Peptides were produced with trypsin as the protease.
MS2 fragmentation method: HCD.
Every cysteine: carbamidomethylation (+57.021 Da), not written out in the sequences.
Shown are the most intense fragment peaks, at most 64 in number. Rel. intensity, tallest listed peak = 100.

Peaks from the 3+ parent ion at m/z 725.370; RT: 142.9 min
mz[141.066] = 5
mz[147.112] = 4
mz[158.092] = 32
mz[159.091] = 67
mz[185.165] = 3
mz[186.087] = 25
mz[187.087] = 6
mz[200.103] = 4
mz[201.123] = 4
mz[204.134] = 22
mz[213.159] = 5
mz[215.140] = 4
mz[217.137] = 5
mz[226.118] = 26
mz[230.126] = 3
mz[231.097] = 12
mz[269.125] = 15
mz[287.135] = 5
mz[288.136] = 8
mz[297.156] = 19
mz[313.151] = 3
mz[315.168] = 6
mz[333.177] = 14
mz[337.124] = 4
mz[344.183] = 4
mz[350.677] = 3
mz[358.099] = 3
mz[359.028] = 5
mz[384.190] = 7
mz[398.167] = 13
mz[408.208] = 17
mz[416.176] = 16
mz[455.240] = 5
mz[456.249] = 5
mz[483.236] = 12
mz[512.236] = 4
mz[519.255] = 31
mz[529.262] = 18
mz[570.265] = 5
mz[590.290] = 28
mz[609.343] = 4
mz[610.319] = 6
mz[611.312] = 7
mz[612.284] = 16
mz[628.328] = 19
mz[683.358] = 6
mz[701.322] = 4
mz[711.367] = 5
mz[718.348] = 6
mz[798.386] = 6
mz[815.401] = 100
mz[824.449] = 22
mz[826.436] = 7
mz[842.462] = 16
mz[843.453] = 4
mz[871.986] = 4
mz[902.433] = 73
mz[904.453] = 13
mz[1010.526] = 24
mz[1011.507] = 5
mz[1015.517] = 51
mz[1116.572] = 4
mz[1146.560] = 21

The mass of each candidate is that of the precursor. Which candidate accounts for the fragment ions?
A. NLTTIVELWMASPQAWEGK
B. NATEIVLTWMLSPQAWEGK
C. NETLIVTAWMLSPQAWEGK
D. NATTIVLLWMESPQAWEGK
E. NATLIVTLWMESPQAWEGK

NATEIVLTWMLSPQAWEGK, candidate B. Matched fragment ions of the b and y series: 9 for A, 17 for B, 12 for C, 11 for D and 11 for E.

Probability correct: 99%
Peak annotations:
m/z 815.401: y7
m/z 902.433: y8
m/z 159.091: immonium W
m/z 1015.517: y9
m/z 158.092: a2
m/z 519.255: y4
m/z 590.290: y5
m/z 226.118: internal-PQ
m/z 186.087: b2
m/z 1010.526: b9-H2O
m/z 204.134: y2
m/z 824.449: b8-H2O
m/z 1146.560: y10
m/z 628.328: b6
m/z 297.156: internal-PQA
m/z 529.262: b5
m/z 408.208: y7++
m/z 842.462: b8
m/z 416.176: b4
m/z 269.125: b3-H2O
m/z 333.177: y3
m/z 398.167: b4-H2O
m/z 231.097: internal-TE
m/z 483.236: internal-PQAW
m/z 288.136: internal-TW
m/z 384.190: internal-SPQA
m/z 315.168: y3-H2O
m/z 610.319: b6-H2O
m/z 718.348: y6
m/z 1011.507: b9-NH3
m/z 287.135: b3
m/z 213.159: internal-IV
m/z 200.103: internal-QA
m/z 201.123: internal-LS
m/z 344.183: internal-TEI
m/z 512.236: b5-NH3
m/z 701.322: y6-NH3
m/z 215.140: internal-LT
m/z 147.112: y1
m/z 313.151: internal-SPQ
m/z 350.677: y6-H2O++
m/z 185.165: internal-IV-CO